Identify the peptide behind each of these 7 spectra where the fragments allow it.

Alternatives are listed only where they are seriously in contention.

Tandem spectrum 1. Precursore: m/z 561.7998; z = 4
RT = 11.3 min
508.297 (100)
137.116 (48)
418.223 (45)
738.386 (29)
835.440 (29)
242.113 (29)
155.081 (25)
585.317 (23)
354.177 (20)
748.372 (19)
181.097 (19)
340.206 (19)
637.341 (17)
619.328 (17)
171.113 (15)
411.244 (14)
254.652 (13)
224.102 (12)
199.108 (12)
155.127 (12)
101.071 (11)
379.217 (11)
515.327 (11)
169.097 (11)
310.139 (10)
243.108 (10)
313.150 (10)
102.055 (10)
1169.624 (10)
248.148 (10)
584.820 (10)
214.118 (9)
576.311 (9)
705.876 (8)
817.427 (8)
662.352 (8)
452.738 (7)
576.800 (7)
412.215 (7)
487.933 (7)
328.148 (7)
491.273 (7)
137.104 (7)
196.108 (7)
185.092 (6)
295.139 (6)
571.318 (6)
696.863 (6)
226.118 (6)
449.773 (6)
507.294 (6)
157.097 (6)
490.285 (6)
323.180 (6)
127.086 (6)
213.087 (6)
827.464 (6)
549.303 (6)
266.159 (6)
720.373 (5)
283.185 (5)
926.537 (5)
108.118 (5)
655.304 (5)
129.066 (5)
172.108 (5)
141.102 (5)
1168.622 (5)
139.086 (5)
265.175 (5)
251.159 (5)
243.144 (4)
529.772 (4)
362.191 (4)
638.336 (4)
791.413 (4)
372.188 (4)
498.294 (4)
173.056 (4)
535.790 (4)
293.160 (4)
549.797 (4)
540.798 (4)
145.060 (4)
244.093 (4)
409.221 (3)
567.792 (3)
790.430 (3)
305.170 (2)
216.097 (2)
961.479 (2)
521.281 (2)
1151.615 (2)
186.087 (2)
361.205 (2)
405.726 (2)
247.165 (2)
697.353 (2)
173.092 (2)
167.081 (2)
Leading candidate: K[Label:13C(6)15N(2)]NQK[Label:13C(6)15N(2)]PSQVNGAPGSPTEPAGQK[Label:13C(6)15N(2)], 0.99
Marked peaks: 101.07 immonium Q; 102.06 immonium E; 127.09 internal PG-CO; 129.07 internal GA; 137.12 y1-H2O; 141.10 internal AP-CO; 145.06 internal GS; 155.08 internal PG; 155.13 y1; 157.10 internal PS-CO; 167.08 internal PS-H2O; 169.10 internal AP; 171.11 internal PT-CO; 181.10 internal PT-H2O; 185.09 internal PS; 186.09 internal GQ; 199.11 internal PT; 214.12 internal VN; 216.10 internal SQ; 224.10 internal PGS-H2O; 226.12 internal GAP; 242.11 internal PGS; 243.11 internal NQ; 251.16 b2; 254.65 y5^2; 265.18 y2-H2O; 266.16 y2-NH3; 283.19 y2; 295.14 internal PSQ-H2O; 310.14 internal PTE-H2O; 313.15 internal PSQ; 323.18 y3-NH3; 328.15 internal PTE; 340.21 y3; 354.18 internal PAGQ; 361.21 b3-H2O; 362.19 b3-NH3; 379.22 b3; 405.73 b7-NH3^2; 409.22 y8-H2O^2; 411.24 y4; 418.22 y8^2; 452.74 y9-H2O^2; 491.27 y5-NH3; 498.29 b4-NH3; 508.30 y5; 515.33 b4; 529.77 y11-H2O^2; 540.80 b10-NH3^2; 549.30 b10^2; 576.31 b11-NH3^2; 584.82 b11^2; 619.33 y6-H2O; 637.34 y6; 696.86 b14-NH3^2; 697.35 b21^3; 720.37 y7-H2O; 738.39 y7; 817.43 y8-H2O; 827.46 b7; 835.44 y8; 926.54 b8; 961.48 y10-H2O; 1151.62 b11-NH3

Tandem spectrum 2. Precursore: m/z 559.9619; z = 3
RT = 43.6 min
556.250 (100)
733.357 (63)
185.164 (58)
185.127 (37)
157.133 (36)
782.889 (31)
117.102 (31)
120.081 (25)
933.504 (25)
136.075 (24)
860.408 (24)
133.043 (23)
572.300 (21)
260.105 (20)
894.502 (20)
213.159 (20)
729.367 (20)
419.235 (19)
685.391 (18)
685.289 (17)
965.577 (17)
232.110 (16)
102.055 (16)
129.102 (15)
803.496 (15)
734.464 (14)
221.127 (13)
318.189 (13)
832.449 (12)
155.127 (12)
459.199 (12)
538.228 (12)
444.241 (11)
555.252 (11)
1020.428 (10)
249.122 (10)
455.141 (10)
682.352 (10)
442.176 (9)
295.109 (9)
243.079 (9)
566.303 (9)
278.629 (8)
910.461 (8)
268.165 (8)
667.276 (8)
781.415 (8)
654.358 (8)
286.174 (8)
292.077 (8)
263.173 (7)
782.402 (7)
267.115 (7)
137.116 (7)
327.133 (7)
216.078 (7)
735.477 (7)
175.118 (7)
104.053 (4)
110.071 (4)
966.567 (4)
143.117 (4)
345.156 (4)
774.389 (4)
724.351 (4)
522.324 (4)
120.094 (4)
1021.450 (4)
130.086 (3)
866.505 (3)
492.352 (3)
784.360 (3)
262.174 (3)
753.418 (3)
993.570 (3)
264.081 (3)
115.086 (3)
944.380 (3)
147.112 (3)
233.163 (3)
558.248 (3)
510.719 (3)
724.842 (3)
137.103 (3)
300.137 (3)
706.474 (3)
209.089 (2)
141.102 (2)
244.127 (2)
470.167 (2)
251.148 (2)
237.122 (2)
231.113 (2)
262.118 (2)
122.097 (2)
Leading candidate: IVLR[Label:13C(6)15N(4)]LEC[Carbamidomethyl]VEPNC[Carbamidomethyl]R[Label:13C(6)15N(4)], 0.99
Marked peaks: 102.06 immonium E; 133.04 immonium C(cam); 185.13 y1; 185.16 a2; 213.16 b2; 278.63 y4^2; 345.16 y2; 442.18 y3-NH3; 459.20 y3; 492.35 b4; 522.32 internal LR[Label:13C(6)15N(4)]LE; 556.25 y4; 667.28 y5-H2O; 685.29 y5; 724.35 y11-H2O^2; 724.84 y11-NH3^2; 733.36 y11^2; 774.39 y12-NH3^2; 782.89 y12^2; 784.36 y6; 866.51 a7; 894.50 b7; 944.38 y7; 965.58 a8; 993.57 b8

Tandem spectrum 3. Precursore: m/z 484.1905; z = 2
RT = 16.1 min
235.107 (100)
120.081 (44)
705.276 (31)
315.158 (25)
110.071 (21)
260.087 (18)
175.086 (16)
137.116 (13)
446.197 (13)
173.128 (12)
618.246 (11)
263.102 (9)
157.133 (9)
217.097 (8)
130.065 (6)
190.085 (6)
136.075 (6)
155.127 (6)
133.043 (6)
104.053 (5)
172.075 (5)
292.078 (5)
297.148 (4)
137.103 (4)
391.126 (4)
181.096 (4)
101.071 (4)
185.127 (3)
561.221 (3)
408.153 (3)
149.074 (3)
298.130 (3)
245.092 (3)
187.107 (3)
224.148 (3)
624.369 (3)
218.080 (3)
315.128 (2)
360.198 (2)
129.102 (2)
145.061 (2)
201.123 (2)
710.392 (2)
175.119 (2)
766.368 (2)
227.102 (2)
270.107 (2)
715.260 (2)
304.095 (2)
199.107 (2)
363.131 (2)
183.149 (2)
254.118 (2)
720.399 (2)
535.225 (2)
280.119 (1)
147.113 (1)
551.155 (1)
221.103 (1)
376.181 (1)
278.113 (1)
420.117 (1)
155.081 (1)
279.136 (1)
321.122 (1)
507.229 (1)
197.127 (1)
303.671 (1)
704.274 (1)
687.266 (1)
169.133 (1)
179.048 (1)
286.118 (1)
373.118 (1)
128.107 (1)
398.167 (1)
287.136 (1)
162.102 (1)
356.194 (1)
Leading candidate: DFSGDMC[Carbamidomethyl]K[Label:13C(6)15N(2)], 0.99
Marked peaks: 104.05 immonium M; 120.08 immonium F; 133.04 immonium C(cam); 137.12 y1-H2O; 145.06 internal SG; 155.13 y1; 235.11 a2; 245.09 b2-H2O; 260.09 internal SGD; 263.10 b2; 292.08 internal MC[Carbamidomethyl]; 297.15 y2-H2O; 298.13 y2-NH3; 304.10 internal GDM; 315.16 y2; 391.13 internal SGDM; 446.20 y3; 561.22 y4; 618.25 y5; 687.27 y6-H2O; 705.28 y6

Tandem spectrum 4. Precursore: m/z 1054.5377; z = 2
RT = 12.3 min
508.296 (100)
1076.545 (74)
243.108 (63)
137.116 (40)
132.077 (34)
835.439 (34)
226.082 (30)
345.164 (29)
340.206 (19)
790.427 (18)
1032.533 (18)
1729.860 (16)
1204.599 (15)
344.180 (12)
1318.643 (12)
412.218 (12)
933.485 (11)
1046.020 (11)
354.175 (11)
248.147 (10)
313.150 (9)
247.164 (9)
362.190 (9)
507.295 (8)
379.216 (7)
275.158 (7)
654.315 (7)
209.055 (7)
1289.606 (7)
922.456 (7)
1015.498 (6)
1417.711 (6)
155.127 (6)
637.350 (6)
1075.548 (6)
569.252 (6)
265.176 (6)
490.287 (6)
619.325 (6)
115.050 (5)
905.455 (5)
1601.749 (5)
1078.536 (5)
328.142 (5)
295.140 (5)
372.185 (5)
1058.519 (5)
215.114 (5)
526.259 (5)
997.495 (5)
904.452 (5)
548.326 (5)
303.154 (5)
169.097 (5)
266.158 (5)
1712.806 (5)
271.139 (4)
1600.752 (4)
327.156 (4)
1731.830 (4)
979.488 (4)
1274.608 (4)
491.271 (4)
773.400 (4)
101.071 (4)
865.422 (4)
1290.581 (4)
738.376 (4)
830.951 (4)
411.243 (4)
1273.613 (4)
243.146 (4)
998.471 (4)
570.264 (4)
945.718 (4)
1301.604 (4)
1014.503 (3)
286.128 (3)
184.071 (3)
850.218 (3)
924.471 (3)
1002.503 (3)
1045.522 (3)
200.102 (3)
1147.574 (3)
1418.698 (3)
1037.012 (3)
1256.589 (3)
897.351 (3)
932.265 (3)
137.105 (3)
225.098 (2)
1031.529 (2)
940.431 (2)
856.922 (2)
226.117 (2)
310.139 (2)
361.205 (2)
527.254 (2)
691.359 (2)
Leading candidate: NQK[Label:13C(6)15N(2)]PSQVNGAPGSPTEPAGQK[Label:13C(6)15N(2)], 0.99
Marked peaks: 101.07 immonium Q; 137.12 y1-H2O; 155.13 y1; 169.10 internal AP; 215.11 a2; 225.10 b2-H2O; 226.08 b2-NH3; 226.12 internal GAP; 243.11 b2; 265.18 y2-H2O; 266.16 y2-NH3; 271.14 internal VNG; 295.14 internal PSQ-H2O; 313.15 internal PSQ; 340.21 y3; 354.18 internal PAGQ; 361.21 b3-H2O; 362.19 b3-NH3; 379.22 b3; 411.24 y4; 412.22 internal PSQV; 491.27 y5-NH3; 508.30 y5; 526.26 internal PSQVN; 569.25 internal PGSPTE; 619.33 y6-H2O; 691.36 b6; 738.38 y7; 790.43 b7; 835.44 y8; 856.92 y18-NH3^2; 865.42 y18^2; 904.45 y9-H2O; 905.46 y9-NH3; 924.47 y19-H2O^2; 933.49 y19^2; 979.49 y10; 1015.50 b10-NH3; 1032.53 b10; 1045.52 p-H2O^2; 1046.02 p-NH3^2; 1058.52 y11-H2O; 1076.55 y11; 1147.57 y12; 1204.60 y13; 1301.60 y14-NH3; 1318.64 y14; 1417.71 y15; 1712.81 y18-NH3; 1729.86 y18

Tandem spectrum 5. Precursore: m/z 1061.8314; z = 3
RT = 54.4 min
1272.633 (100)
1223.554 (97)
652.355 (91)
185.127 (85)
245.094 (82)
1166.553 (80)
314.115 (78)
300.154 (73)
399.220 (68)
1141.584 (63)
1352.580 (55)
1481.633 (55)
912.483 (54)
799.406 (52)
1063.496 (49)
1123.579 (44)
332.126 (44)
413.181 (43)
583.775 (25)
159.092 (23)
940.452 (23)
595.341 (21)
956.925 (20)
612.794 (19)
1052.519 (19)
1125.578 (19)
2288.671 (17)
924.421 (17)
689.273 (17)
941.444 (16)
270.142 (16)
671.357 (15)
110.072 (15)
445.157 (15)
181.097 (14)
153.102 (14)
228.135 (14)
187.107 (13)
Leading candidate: TSVVFHQLGTAMPM[Oxidation]SVEEGPEC[Carbamidomethyl]QGPVVDR[Label:13C(6)15N(4)], 0.95
Marked peaks: 110.07 immonium H; 185.13 y1; 187.11 internal SV; 245.09 internal PM[Oxidation]; 270.14 b3-H2O; 300.15 y2; 314.12 internal PM[Oxidation]S-H2O; 332.13 internal PM[Oxidation]S; 399.22 y3; 583.78 y10^2; 595.34 y5; 652.36 y6; 671.36 b6; 689.27 internal PM[Oxidation]SVEE; 799.41 b7; 912.48 b8; 940.45 y8; 1123.58 b11-H2O; 1141.58 b11; 1166.55 y10; 1223.55 y11; 1272.63 b12; 1352.58 y12; 1481.63 y13

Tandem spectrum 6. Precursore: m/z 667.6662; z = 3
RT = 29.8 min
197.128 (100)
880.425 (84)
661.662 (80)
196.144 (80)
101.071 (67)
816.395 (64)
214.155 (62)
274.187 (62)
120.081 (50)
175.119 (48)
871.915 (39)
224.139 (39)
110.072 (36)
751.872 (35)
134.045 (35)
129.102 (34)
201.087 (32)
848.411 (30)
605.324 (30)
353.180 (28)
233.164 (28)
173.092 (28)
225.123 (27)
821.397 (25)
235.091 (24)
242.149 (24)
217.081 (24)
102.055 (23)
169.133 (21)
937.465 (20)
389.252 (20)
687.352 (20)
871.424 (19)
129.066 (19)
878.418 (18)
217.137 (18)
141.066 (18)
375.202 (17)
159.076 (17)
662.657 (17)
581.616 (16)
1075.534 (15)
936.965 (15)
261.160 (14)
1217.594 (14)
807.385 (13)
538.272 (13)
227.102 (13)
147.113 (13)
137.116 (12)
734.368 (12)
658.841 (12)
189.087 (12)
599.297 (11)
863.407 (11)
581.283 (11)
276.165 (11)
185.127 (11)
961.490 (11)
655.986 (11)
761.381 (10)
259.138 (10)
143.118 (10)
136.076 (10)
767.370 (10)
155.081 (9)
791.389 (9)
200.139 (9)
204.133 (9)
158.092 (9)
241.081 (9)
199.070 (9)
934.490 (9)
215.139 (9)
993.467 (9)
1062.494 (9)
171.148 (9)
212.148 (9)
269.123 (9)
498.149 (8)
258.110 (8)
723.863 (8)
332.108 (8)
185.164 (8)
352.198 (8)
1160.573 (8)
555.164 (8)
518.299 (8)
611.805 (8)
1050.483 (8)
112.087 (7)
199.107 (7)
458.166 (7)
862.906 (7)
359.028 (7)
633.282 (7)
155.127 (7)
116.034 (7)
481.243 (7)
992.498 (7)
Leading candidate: QLQEERPE[Carbamidomethyl]LSESELTR, 0.65
Marked peaks: 101.07 a1; 102.06 immonium E; 112.09 immonium R-NH3; 158.09 y1-NH3; 175.12 y1; 189.09 internal SE-CO; 197.13 internal LT-H2O; 199.07 internal SE-H2O; 214.16 a2; 215.14 internal LT; 217.08 internal SE; 224.14 b2-H2O; 225.12 b2-NH3; 242.15 b2; 258.11 internal QE; 259.14 y2-NH3; 276.17 y2; 352.20 b3-H2O; 353.18 b3-NH3; 389.25 y3; 481.24 b4-H2O; 605.32 y5; 661.66 p-H2O^3; 687.35 y11^2; 734.37 y6; 751.87 y12^2; 767.37 b6-NH3; 807.39 y13-H2O^2; 816.40 y13^2; 821.40 y7; 863.41 b14^2; 871.42 y14-H2O^2; 871.92 y14-NH3^2; 880.43 y14^2; 934.49 y8; 936.97 y15^2; 937.47 y15^2 iso1; 1050.48 b8-NH3; 1217.59 y10

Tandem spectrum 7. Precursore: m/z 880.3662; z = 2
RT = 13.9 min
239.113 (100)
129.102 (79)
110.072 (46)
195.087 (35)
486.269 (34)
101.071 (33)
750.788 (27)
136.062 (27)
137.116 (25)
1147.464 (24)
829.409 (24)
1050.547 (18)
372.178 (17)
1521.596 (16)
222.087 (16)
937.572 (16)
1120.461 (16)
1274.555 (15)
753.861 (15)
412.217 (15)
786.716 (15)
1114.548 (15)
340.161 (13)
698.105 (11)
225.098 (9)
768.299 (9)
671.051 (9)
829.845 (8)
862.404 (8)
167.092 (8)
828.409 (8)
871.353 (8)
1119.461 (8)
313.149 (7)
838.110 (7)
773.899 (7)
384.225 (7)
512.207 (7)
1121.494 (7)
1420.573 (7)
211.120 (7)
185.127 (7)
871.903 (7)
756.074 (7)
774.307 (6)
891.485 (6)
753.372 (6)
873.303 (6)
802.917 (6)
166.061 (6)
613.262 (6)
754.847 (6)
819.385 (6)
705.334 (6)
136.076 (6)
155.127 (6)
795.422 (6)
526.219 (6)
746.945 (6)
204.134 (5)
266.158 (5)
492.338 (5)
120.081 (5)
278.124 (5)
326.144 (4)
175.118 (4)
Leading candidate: THTGESPFEC[Carbamidomethyl]NQC[Carbamidomethyl]GK[Label:13C(6)15N(2)], 0.99
Marked peaks: 101.07 immonium Q; 110.07 immonium H; 120.08 immonium F; 137.12 y1-H2O; 155.13 y1; 211.12 a2; 239.11 b2; 340.16 b3; 372.18 y3; 526.22 b5; 613.26 b6; 774.31 y6; 829.85 y14^2; 871.35 p-H2O^2; 1147.46 y9; 1420.57 y12; 1521.60 y13

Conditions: The sample was obtained from Homo sapiens. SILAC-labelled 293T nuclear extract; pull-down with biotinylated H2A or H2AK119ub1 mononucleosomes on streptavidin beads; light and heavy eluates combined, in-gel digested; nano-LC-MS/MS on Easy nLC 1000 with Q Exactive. Experimental condition: strain: HEK293T; material: nuclear extract pull-down; extract: mononucleosome pull-down, in-gel digest; bait: H2AK119ub1 mononucleosome and unmodified H2A mononucleosome mixed. Cleaved with trypsin. Setup: Q Exactive, HCD.